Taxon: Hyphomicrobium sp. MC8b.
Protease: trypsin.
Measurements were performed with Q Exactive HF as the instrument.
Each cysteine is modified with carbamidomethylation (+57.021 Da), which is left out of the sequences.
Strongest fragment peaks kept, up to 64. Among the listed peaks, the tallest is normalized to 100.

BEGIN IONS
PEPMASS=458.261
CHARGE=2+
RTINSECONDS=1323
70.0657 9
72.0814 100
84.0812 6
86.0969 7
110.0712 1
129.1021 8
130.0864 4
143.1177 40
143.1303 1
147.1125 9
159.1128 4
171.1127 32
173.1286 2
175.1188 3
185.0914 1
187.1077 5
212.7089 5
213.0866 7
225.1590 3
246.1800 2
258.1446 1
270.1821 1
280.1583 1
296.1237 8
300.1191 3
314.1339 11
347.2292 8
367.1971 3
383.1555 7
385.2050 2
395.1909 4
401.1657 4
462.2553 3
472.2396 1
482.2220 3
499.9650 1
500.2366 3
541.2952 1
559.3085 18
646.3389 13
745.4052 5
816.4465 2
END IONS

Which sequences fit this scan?
VAVSPDTVK
Certainty: 0.99
Close rivals: none

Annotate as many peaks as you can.
  70.0657 Imm-P
  72.0814 Imm-V
  84.0812 Imm-K-NH3
  129.1021 y1-H2O
  130.0864 y1-NH3
  143.1177 a2
  147.1125 y1
  159.1128 VS-CO internal
  171.1127 b2
  185.0914 SP internal
  187.1077 VS internal
  213.0866 PD internal
  246.1800 y2
  258.1446 AVS internal
  270.1821 b3
  280.1583 y5 2+
  296.1237 PDT-H2O internal
  300.1191 SPD internal
  314.1339 PDT internal
  347.2292 y3
  401.1657 SPDT internal
  462.2553 y4
  541.2952 y5-H2O
  559.3085 y5
  646.3389 y6
  745.4052 y7
  816.4465 y8

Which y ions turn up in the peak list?
y1, y2, y3, y4, y5, y6, y7 and y8.